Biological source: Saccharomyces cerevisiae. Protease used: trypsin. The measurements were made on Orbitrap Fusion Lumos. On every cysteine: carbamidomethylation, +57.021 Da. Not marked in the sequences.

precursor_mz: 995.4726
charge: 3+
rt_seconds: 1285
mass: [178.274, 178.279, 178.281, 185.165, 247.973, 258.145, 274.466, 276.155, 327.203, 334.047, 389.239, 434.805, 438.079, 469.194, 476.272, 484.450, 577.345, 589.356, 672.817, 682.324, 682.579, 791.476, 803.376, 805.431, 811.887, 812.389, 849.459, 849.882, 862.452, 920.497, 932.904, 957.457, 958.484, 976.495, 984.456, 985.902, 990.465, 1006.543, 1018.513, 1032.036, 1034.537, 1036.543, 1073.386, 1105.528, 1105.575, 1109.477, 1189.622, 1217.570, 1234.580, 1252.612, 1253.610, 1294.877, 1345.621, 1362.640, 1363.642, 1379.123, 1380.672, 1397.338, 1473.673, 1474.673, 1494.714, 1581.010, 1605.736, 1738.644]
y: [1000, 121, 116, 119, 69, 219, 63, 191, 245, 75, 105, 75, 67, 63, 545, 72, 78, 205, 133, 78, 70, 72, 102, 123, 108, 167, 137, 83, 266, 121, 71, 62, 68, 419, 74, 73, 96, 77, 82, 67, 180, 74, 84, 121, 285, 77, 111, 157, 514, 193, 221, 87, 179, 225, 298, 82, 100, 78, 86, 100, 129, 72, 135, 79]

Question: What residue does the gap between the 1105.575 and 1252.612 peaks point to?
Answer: The spacing comes out at 147.037. That corresponds to methionine (M) with oxidation, residue mass 147.035.

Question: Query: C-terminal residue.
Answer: The residue is lysine (K).

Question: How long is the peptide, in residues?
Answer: Peptide length = 27 residues.

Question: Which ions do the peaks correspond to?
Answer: y2 (276.155) | y3 (389.239) | y4 (476.272) | y5 (589.356) | y7 (805.431) | y8 (862.452) | y9 (976.495) | y10 (1105.528) | y11 (1234.580) | y12 (1362.640) | b3 (327.203) | b5 (577.345) | b8 (849.459) | b9 (920.497) | b10 (1034.537) | b11 (1105.575) | b12 (1252.612) | b13 (1380.672) | b14 (1494.714) | b15²⁺ (811.887) | y2-H2O (258.145) | y9-H2O (958.484) | y12-NH3 (1345.621) | y12-H2O²⁺ (672.817) | y13-NH3 (1473.673) | b13-NH3 (1363.642) | b13-NH3²⁺ (682.324) | b15-NH3 (1605.736) | b15-NH3²⁺ (803.376) | a2 (185.165) | a10 (1006.543) | b15²⁺ 13C (812.389) | b12 13C (1253.610) | y13-NH3 13C (1474.673)

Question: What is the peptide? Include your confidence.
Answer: VINIHTGNANAM[Oxidation]QNQQEENGSEISIEK, probability 99%

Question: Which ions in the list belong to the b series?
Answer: b3, b5, b8, b9, b10, b11, b12, b13, b14 and b15.

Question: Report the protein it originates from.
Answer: Minichromosome maintenance protein 5 (MCM5, P29496), residues 572 to 598.